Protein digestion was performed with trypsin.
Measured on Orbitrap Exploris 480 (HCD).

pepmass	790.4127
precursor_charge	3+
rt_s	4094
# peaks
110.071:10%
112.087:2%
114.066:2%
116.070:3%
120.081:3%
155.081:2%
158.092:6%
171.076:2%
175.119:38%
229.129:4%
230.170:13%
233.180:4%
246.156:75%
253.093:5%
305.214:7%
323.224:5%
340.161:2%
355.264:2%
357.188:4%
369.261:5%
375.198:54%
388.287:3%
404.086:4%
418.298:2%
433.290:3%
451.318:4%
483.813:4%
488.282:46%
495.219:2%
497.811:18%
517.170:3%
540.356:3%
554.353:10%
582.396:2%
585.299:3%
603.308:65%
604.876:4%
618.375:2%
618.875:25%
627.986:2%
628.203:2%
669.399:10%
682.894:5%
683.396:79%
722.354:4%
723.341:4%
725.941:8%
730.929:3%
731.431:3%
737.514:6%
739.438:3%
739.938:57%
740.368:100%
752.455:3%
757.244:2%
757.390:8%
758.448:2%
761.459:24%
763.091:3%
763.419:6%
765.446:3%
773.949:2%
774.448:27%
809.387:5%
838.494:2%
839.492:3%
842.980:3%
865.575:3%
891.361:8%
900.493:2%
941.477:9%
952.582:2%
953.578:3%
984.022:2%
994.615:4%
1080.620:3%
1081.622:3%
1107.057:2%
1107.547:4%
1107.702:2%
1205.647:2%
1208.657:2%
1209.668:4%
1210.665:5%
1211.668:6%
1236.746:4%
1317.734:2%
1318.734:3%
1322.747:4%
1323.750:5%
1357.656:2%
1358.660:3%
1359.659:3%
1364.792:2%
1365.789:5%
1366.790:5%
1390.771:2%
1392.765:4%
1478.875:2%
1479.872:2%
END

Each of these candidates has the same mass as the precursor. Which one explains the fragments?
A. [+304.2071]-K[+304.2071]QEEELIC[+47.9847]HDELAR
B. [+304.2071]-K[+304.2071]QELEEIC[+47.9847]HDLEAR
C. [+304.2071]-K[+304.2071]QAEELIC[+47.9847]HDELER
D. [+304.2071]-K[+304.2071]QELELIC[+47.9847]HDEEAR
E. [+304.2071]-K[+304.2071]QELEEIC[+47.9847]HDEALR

Select B ([+304.2071]-K[+304.2071]QELEEIC[+47.9847]HDLEAR).

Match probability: 0.90
Explained peaks: {"y1": 175.12, "y2": 246.16, "y3": 375.20, "y4": 488.28, "y5": 603.31, "y6": 740.37, "y7": 891.36, "b1": 737.51, "b1 2+": 369.26, "b2": 865.58, "b2 2+": 433.29, "b3": 994.62, "b3 2+": 497.81, "b4": 1107.70, "b4 2+": 554.35, "b5": 1236.75, "b5 2+": 618.88, "b6": 1365.79, "b6 2+": 683.40, "b7": 1478.88, "b7 2+": 739.94, "b10 2+": 941.48, "y1-NH3": 158.09, "y2-NH3": 229.13, "y3-H2O": 357.19, "y5-H2O": 585.30, "y6-H2O": 722.35, "y6-NH3": 723.34, "b7-H2O 2+": 730.93, "b7-NH3 2+": 731.43, "internal-HD": 253.09, "internal-C[+47.9847]HD": 404.09, "internal-HDLE": 495.22, "internal-IC[+47.9847]HD": 517.17, "immonium H": 110.07, "immonium R-NH3": 112.09, "cleaved tag": 305.21, "b6 13C": 1366.79, "b7 13C": 1479.87}